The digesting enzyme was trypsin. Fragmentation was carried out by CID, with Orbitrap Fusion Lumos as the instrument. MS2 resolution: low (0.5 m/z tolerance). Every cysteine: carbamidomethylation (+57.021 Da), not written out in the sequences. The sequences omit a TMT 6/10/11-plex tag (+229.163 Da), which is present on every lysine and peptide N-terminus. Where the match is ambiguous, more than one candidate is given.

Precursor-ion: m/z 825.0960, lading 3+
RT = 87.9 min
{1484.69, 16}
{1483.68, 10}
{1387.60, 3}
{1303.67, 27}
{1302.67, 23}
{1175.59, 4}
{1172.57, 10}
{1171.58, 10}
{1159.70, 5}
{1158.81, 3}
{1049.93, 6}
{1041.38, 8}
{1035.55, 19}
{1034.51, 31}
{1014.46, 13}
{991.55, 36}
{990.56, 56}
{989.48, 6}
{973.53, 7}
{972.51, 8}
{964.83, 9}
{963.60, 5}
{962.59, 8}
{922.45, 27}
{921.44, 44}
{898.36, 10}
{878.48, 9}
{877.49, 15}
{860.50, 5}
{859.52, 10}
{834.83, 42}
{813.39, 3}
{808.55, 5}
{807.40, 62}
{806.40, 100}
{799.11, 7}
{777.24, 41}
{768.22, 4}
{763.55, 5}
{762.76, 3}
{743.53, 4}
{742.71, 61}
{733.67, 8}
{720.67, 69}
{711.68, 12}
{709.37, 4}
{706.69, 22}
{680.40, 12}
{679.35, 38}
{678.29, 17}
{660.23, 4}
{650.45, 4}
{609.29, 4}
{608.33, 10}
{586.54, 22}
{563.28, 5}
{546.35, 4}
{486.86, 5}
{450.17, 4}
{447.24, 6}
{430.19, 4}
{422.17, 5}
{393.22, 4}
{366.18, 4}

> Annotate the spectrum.
b1 393.22
y5-NH3 430.19
y5 447.24
y6 546.35
y11²⁺ 586.54
b3 608.33
b3 M+1 609.29
y13²⁺ 650.45
b4 679.35
b4 M+1 680.40
y7 709.37
b12-H2O²⁺ or b12-NH3²⁺ 711.68
b12²⁺ 720.67
y15²⁺ 742.71
b13²⁺ 777.24
y16²⁺ 799.11
y8 806.40
y8 M+1 807.40
b14²⁺ 834.83
b6-H2O 859.52
b6 877.49
b6 M+1 878.48
y18²⁺ 898.36
y9 921.44
y9 M+1 922.45
a7 962.59
b16²⁺ 964.83
b7-H2O 972.51
b7 990.56
b7 M+1 991.55
b17²⁺ 1014.46
y10 1034.51
y10 M+1 1035.55
y11 1171.58
b11 1302.67
y15 1483.68

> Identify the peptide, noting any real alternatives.
YSQAPTLPSGAHLDPYVAGSGR
ID confidence: 99%